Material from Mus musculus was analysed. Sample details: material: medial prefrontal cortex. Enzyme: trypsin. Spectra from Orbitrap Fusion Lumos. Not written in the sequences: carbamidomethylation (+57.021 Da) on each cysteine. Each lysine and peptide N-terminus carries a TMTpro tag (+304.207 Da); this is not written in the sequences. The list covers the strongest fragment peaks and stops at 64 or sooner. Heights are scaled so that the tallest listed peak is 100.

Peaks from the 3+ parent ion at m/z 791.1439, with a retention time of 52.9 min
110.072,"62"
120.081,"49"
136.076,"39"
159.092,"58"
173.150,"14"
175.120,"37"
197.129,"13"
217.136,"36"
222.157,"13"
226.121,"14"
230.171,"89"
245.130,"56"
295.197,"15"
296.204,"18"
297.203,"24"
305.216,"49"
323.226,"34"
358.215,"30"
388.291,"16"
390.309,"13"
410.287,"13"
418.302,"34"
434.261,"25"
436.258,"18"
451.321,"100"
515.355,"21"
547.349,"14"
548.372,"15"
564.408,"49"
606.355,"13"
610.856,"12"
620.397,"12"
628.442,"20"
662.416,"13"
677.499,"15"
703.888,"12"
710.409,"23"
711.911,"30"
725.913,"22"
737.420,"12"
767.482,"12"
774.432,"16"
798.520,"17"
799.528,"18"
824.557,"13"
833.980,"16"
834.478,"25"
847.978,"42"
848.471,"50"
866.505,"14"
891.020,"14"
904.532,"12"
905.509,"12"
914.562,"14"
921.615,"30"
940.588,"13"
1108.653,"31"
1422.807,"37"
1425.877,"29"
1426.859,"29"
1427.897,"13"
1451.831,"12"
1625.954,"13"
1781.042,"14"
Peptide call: EIYRPVTTWPFIIK, probability 0.99
Modified residues: only the fixed ones | Formula: C103[13C]14H181N21[15N]4O26 | Theoretical neutral mass: 2370.3961 Da | Error: +5.8 ppm | Bonds covered: 9 of 13 | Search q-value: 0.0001 | Precursor neutral mass: 2370.410 Da | Order taken from the database: P5-W9
Fragment assignments: imm(F) = 120.081, imm(Y) = 136.076, imm(W) = 159.092, cleaved tag = 305.216, int(PFI) = 358.215, b1 = 434.261, y1 = 451.321, b2 = 547.349, y2 = 564.408, y3 = 677.499, b3 = 710.409, b9²⁺ = 725.913, b10²⁺ = 774.432, y4 = 824.557, b11²⁺ = 847.978, b4 = 866.505, y12-NH3²⁺ = 904.532, y5 = 921.615